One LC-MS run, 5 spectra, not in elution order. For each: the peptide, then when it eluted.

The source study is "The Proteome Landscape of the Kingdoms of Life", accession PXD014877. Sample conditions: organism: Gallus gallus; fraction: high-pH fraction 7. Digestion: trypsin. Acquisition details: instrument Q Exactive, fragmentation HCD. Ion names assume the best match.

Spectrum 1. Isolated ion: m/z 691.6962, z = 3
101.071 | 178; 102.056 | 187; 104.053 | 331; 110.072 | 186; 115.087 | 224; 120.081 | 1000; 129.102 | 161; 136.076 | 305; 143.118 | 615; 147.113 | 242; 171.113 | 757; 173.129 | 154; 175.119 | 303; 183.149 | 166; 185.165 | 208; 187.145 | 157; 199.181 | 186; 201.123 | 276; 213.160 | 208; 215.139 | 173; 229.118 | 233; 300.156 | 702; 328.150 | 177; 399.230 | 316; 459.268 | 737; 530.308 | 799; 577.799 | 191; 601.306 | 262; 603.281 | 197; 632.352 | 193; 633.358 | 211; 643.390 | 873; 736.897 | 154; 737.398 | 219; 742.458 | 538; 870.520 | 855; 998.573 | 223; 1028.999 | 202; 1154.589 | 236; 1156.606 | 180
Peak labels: 175.119 is y1; 459.268 is y4; 530.308 is y5; 643.390 is y6; 742.458 is y7; 870.520 is y9; 998.573 is y10; 736.897 is y14++; 171.113 is b2; 300.156 is b3; 399.230 is b4; 601.306 is b6; 143.118 is a2; 185.165 is internal-VI-CO; 201.123 is internal-VE-CO; 213.160 is internal-VI; 229.118 is internal-VE; 328.150 is internal-PTE; 603.281 is internal-PTEFQ; 101.071 is Imm-Q; 102.056 is Imm-E; 104.053 is Imm-M; 120.081 is Imm-F; 737.398 is y14++ 13C
Top hit: AVEVMAPTEFQGAVIAGINR (0.99)
tR = 167.2 min

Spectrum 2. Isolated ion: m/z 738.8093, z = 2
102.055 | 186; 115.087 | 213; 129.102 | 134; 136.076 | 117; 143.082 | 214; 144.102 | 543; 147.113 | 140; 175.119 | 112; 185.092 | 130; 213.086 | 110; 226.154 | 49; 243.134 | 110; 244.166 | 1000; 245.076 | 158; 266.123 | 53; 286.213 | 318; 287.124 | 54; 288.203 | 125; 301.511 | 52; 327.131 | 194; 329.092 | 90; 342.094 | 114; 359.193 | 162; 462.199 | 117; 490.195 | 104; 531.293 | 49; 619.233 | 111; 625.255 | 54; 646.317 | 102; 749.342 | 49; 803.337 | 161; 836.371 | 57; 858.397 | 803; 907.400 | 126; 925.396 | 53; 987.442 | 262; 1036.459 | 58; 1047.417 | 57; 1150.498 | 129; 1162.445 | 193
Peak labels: 175.119 is y1; 288.203 is y2; 531.293 is y4; 646.317 is y5; 858.397 is y7; 987.442 is y8; 1150.498 is y9; 213.086 is b2; 327.131 is b3; 490.195 is b4; 619.233 is b5; 185.092 is a2; 462.199 is a4; 102.055 is Imm-E; 136.076 is Imm-Y
Top hit: DPNYEPDDNEIR (0.90)
tR = 62.3 min

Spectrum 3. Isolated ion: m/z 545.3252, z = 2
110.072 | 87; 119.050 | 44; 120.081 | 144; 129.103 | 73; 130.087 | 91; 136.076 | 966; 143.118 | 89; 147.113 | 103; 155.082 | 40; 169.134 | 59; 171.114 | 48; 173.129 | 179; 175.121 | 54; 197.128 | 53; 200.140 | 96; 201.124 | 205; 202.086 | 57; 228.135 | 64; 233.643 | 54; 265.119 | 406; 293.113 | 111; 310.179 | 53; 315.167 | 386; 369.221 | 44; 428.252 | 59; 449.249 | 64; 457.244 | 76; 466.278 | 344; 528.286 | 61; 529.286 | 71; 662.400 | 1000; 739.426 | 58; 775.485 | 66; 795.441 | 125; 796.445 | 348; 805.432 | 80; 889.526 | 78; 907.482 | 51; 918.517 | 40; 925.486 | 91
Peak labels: 175.121 is y1; 369.221 is y3; 466.278 is y4; 662.400 is y6; 775.485 is y7; 889.526 is y8; 201.124 is b2; 315.167 is b3; 428.252 is b4; 449.249 is y4-NH3; 173.129 is a2; 169.134 is internal-PV-CO; 197.128 is internal-PV; 200.140 is internal-LN-CO; 228.135 is internal-LN
Top hit: SLNLPVPPPR (0.99)
tR = 114.3 min

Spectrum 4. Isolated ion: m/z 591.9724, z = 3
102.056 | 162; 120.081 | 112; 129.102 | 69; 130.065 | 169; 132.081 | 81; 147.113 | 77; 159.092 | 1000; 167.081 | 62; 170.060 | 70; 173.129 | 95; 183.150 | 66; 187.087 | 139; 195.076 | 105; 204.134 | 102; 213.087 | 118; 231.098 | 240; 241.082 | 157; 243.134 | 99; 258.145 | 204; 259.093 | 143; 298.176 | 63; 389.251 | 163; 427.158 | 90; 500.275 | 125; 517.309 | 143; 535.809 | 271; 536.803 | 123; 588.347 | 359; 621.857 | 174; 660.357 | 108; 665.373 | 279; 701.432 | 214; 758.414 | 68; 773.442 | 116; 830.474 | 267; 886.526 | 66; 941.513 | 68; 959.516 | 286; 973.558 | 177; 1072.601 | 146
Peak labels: 147.113 is y1; 204.134 is y2; 389.251 is y3; 517.309 is y4; 588.347 is y5; 701.432 is y6; 830.474 is y7; 959.516 is y8; 1072.601 is y9; 536.803 is y9++; 621.857 is y11++; 665.373 is y12++; 758.414 is y13++; 259.093 is b2; 129.102 is y1-H2O; 941.513 is y8-H2O; 241.082 is b2-H2O; 427.158 is b3-H2O; 102.056 is a1; 231.098 is a2; 243.134 is internal-LE; 258.145 is internal-SGL; 159.092 is Imm-W
Top hit: EEWSGLLEELAQK(cam)GK (0.90)
tR = 163.4 min

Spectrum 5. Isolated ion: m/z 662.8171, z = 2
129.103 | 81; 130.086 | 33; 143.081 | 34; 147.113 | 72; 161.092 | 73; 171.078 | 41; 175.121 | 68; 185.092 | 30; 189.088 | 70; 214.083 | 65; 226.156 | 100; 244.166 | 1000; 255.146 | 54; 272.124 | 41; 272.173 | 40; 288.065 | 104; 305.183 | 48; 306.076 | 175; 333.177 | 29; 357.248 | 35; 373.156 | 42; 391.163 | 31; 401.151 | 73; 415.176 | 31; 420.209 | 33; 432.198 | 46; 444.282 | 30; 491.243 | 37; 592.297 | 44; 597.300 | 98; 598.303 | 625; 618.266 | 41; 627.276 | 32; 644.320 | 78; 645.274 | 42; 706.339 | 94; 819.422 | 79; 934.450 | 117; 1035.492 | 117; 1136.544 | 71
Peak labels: 147.113 is y1; 305.183 is y3; 491.243 is y5; 592.297 is y6; 706.339 is y7; 819.422 is y8; 934.450 is y9; 1035.492 is y10; 1136.544 is y11; 189.088 is b2; 129.103 is y1-H2O; 130.086 is y1-NH3; 171.078 is b2-H2O; 272.124 is b3-H2O; 161.092 is a2
Top hit: TSTTDLNTGETGK (0.99)
tR = 36.4 min